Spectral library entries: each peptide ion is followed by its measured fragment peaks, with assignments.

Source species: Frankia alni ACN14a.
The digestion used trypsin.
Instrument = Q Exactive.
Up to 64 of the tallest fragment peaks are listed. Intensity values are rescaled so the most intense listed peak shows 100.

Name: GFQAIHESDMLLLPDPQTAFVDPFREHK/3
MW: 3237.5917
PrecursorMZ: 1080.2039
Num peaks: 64
226.118 13 internal PQ
284.171 6 y2
309.155 5 internal PQT-H2O
327.166 9 internal PQT
333.155 14 b3
380.192 4 internal IHE
398.209 7
404.192 20 b4
407.221 12 y6++
438.198 5 internal PDPQ
517.278 5 b5
521.237 5
545.272 3 internal PQTAF
558.742 5 b10++
592.272 4
615.283 6 b11++
626.340 4 a6
654.336 11 b6
667.330 4 internal PFREH
685.342 10
713.289 5
722.355 5
759.367 12
777.396 10 y13-H2O++
783.379 15 b7
786.402 63 y13++
795.426 5 y6-H2O
796.418 5 y6-NH3
813.436 100 y6
826.376 10
870.412 5 b8
883.432 4 y15-H2O++
892.442 24 y15++
911.452 4
928.463 15 y7
939.461 13
948.985 7 y16++
971.448 9
985.437 17 b9
1010.500 4 y8-NH3
1027.531 11 y8
1116.477 32 b10
1151.542 7
1174.601 16 y9
1201.570 5 a11
1228.638 4
1229.565 49 b11
1245.638 14 y10
1288.634 4
1293.643 4
1314.655 4 a12
1342.646 52 b12
1346.685 15 y11
1361.671 6 y23++
1427.728 4 a13
1443.697 4
1455.730 47 b13
1554.783 4 y13-NH3
1571.798 41 y13
1667.813 14 b15
1686.825 5 y14
1766.853 4 y15-NH3
1783.888 32 y15
1786.843 4
How sure: 99%

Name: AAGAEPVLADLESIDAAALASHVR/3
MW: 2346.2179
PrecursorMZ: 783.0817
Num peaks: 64
169.098 10
169.134 37 internal PV-CO
175.119 22 y1
187.144 9
197.129 49 internal PV
200.103 82 b3
201.087 17 internal AE
201.123 10 internal SI
226.119 11
227.103 13 internal EP
229.118 10 internal DL
243.146 38 a4
258.108 23 internal GAE
266.114 10
271.140 38 b4
274.188 10 y2
284.124 13
300.155 21 internal LAD
310.212 32 internal PVL
311.135 16
329.146 29 internal AGAE
355.160 20 internal GAEP
372.188 19 a5
381.250 15 internal PVLA
382.172 10 b5-H2O
393.249 8
400.183 30 b5
411.246 14 y3
429.199 8 internal ADLE
478.266 11
496.277 40 internal PVLAD
498.281 36 y4
569.316 53 y5
581.368 8
596.302 7 b7
609.360 12 internal PVLADL
682.400 43 y6
709.392 9 b8
738.404 22
753.438 58 y7
807.429 9
819.926 16 y16++
824.475 49 y8
825.465 26
867.447 8
876.468 23 y17++
895.512 55 y9
935.807 9
964.476 8
968.831 8
974.531 44 y19++
1010.539 100 y10
1048.452 13
1053.546 13
1077.497 8
1078.495 10
1123.623 29 y11
1210.655 74 y12
1339.698 49 y13
1452.781 25 y14
1567.806 28 y15
1638.849 24 y16
1751.941 9 y17
1752.921 9
How sure: 99%